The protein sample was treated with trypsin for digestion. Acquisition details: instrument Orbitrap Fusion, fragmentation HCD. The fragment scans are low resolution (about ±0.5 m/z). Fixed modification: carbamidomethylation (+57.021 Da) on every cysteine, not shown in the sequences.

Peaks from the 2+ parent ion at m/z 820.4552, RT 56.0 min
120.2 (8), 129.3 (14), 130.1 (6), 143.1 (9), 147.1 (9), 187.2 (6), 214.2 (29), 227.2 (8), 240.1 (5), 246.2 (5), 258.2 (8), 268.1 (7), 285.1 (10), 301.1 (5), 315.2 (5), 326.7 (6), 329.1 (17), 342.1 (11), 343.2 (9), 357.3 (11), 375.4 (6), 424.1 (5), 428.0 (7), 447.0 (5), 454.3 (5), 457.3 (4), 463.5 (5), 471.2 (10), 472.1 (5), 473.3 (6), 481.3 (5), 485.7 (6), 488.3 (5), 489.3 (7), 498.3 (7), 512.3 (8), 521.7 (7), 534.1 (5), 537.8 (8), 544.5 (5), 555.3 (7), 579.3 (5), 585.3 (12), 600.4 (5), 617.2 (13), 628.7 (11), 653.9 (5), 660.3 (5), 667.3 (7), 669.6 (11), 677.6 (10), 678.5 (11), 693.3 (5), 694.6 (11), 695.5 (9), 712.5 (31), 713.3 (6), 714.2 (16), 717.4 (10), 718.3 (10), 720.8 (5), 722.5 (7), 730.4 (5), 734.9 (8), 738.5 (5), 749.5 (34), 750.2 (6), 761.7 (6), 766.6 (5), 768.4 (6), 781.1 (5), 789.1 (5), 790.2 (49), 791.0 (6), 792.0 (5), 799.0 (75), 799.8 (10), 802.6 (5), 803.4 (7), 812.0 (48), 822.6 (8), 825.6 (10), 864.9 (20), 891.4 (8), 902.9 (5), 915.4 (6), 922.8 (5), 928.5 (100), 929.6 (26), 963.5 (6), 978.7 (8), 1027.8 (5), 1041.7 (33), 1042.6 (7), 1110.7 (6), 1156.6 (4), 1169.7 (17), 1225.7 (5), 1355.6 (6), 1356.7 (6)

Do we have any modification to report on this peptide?
Yes, specifically carbamylation on the N-terminus.

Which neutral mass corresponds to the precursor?
By the relation M = (m/z − 1.00728) × 2, M is 1638.896 Da.

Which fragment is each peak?
- y1 +K, 147.1
- y2 +V, 246.2
- y4 +DQ, 489.3
- y5 +Q, 617.2
- y8 +PLT, 928.5
- y9 +L, 1041.7
- y10 +K, 1169.7
- y10^2, 585.3
- y12^2 +GE, 678.5
- y13^2 +A, 714.2
- y14^2 +A, 749.5
- b1 +(carb)-V, 143.1
- b2 +A, 214.2
- b3 +A, 285.1
- b4 +G, 342.1
- b5 +E, 471.2
- b7 +KL, 712.5
- y3-NH3, 357.3
- y5-NH3, 600.4
- y12-H2O^2, 669.6
- b7 13C, 713.3
- y8 13C, 929.6
- y9 13C, 1042.6

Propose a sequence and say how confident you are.
(carb)-VAAGEKLPLTQDQVK - fairly confident

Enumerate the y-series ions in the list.
y1, y2, y4, y5, y8, y9, y10, y12, y13 and y14.

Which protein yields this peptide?
propionyl-CoA carboxylase (KEC54_16665, A0AAX3W9I0), residues 315 to 329.